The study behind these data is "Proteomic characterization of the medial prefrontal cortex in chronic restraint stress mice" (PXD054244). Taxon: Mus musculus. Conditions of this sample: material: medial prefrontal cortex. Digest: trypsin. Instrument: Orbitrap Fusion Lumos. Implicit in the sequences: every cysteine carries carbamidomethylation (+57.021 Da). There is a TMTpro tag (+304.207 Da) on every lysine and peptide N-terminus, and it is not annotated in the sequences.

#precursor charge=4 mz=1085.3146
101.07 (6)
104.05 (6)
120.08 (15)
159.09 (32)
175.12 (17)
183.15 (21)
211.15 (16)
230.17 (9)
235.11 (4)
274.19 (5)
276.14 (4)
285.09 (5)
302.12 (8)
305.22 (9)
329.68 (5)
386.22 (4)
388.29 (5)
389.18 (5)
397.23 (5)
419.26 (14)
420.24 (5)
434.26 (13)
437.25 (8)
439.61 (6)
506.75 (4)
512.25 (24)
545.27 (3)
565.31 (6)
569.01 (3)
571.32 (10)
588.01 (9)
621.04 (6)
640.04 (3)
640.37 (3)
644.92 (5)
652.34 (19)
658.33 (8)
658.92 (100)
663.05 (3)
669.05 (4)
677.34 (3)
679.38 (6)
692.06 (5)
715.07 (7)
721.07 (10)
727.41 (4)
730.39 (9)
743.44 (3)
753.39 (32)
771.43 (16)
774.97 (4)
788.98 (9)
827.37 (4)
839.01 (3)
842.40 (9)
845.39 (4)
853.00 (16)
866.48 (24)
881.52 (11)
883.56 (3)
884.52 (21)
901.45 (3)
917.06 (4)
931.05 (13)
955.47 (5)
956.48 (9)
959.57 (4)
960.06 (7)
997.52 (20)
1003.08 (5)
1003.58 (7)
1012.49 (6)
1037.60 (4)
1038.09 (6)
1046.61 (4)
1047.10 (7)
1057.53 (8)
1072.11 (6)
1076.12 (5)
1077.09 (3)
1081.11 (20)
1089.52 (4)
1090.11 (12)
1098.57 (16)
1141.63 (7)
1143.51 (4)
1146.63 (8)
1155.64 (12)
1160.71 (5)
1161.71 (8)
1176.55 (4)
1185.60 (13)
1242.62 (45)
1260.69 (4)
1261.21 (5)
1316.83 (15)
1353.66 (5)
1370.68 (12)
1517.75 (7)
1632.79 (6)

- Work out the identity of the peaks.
  175.12 is y1, 274.19 is y2, 437.25 is y3, 565.31 is y4, 652.34 is y5, 753.39 is y6, 866.48 is y7, 997.52 is y8, 1098.57 is y9, 1185.60 is y10, 1242.62 is y11, 1370.68 is y12, 1517.75 is y13, 1632.79 is y14, 434.26 is b1, 571.32 is b2, 329.68 is b3(2+), 771.43 is b4, 386.22 is b4(2+), 884.52 is b5, 1316.83 is b6, 658.92 is b6(2+), 439.61 is b6(3+), 788.98 is b8(2+), 853.00 is b9(2+), 569.01 is b9(3+), 881.52 is b10(2+), 588.01 is b10(3+), 931.05 is b11(2+), 621.04 is b11(3+), 959.57 is b12(2+), 640.04 is b12(3+), 1003.08 is b13(2+), 669.05 is b13(3+), 1090.11 is b15(2+), 1155.64 is b16(2+), 1260.69 is b18(2+), 1353.66 is y12-NH3, 1037.60 is b14-H2O(2+), 1081.11 is b15-H2O(2+), 1146.63 is b16-H2O(2+), 743.44 is a4, 183.15 is internal PL-CO, 211.15 is internal PL, 276.14 is internal FQ, 302.12 is internal WD, 389.18 is internal PYQ, 397.23 is internal PLW, 512.25 is internal PLWD, 545.27 is internal PYQGV, 101.07 is imm Q, 104.05 is imm M, 120.08 is imm F, 159.09 is imm W, 305.22 is whole tag, 1003.58 is b13(2+) M+1, 1038.09 is b14-H2O(2+) M+1

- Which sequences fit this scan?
  EHSLIKPYQGVGSSSMPLWDFQGSTMLTSQYVR (99%)

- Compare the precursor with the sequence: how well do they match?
  Theory gives m/z 1085.3100; the error is then +4.2 ppm.

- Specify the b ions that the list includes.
  b1, b2, b3, b4, b5, b6, b8, b9, b10, b11, b12, b13, b15, b16 and b18.

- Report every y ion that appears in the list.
  y1, y2, y3, y4, y5, y6, y7, y8, y9, y10, y11, y12, y13 and y14.